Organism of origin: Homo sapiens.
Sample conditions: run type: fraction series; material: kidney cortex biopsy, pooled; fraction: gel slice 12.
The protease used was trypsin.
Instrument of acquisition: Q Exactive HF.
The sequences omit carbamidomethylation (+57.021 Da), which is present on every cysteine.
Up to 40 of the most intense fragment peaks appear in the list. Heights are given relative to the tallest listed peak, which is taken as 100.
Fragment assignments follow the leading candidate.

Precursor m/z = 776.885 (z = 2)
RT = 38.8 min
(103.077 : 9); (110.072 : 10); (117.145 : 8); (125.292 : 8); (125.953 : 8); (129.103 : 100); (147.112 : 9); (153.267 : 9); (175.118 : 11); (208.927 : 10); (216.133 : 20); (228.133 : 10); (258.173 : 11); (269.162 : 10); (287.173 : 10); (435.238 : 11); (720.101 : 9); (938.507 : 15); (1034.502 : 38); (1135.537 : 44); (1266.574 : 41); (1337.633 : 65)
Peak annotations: y1 +R 175.118 | y3 +PY 435.238 | y8 1034.502 | y9 +T 1135.537 | y10 +M 1266.574 | y11 +A 1337.633 | b2 +SK 216.133 | b3 +A 287.173 | b3-H2O 269.162
Rank 1: SKAMTGVEQWPYR (confident, 99%)
Bonds covered: 6 of 12 | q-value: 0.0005 | Protein match: T-complex protein 1 subunit gamma (CCT3, P49368) | Residues: 426-438 | Protein's organism: Homo sapiens | Neutral mass: 1551.755 Da